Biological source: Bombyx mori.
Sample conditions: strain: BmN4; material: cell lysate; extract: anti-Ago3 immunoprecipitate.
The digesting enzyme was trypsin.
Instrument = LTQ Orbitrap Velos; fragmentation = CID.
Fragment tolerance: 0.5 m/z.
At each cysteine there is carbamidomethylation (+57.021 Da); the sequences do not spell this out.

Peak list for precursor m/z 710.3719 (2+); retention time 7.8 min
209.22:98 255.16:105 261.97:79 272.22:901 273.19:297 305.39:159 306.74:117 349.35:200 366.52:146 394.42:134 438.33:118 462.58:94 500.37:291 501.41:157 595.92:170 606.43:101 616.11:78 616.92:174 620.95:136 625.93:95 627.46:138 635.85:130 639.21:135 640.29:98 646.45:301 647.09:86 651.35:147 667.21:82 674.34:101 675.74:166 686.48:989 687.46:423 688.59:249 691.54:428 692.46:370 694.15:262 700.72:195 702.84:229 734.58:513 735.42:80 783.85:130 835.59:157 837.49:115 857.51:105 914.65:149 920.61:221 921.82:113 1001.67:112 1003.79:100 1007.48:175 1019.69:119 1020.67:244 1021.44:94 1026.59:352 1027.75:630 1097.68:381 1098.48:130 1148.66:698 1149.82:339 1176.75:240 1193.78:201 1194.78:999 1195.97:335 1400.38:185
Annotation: 272.22 y2; 500.37 y4; 686.48 y6; 1026.59 y10; 1097.68 y11; 1194.78 y12; 646.45 y13++; 394.42 b4; 734.58 b8; 920.61 b10; 1019.69 b11; 1148.66 b12; 209.22 b2-NH3; 305.39 b3-H2O; 1001.67 b11-H2O; 687.46 y6 M+1; 735.42 b8 M+1; 1098.48 y11 M+1; 1149.82 b12 M+1; 1195.97 y12 M+1
Sequence: KPPAPAGN(+0.98)GEVEPR
P(correct): 0.95
Cleavages seen: 8 of 13
Observed mass: 1418.729 Da
Residues the ladder does not order: P5-N8, G9-E10, P13-R14